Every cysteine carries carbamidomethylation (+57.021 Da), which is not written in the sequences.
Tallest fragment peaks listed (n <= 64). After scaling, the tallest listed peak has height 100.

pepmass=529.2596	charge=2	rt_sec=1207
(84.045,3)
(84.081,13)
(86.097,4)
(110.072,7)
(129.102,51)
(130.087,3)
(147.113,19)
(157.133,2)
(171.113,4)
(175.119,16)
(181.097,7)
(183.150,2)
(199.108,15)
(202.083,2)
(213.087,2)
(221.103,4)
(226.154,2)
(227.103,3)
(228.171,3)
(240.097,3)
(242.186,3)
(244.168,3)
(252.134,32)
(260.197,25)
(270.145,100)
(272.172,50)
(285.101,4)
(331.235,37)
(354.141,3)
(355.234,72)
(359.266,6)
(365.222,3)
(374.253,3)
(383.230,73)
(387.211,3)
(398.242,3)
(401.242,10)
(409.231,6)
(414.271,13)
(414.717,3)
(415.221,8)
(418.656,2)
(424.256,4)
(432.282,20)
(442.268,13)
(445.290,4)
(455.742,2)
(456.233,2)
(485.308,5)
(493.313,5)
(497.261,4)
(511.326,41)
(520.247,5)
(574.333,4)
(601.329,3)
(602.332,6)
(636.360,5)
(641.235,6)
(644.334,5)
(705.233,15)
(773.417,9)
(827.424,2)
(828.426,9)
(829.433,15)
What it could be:
- M[+15.9949]HHNIPHR (prob. 0.90)
Calculated mass: 1056.5036 Da | Mass error: +1.0 ppm | Share of listed intensity explained: 8% | Backbone bonds with an ion: 5 of 7 | Source protein: Citron Rho-interacting kinase (CIT, O14578) | Residues: 1357-1364 | Organism: Homo sapiens | Order not shown by the fragments: N4-I5, P6-H7
Assignments: {"86.097": "immonium L/I", "110.072": "immonium H", "175.119": "y1+", "221.103": "b2-CH4SO+", "285.101": "b2+", "387.211": "y6++", "409.231": "y3+", "455.742": "y7++", "497.261": "prec-CH4SO++", "636.360": "y5+", "773.417": "y6+"}

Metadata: The sample under study is from Homo sapiens. Recorded for this sample: material: anti-Flag immunoprecipitate from whole-cell lysate; extract: Flag affinity pull-down, SDS-PAGE gel bands. The protease used was trypsin. The instrument in this experiment was Q Exactive HF; ions were fragmented by HCD.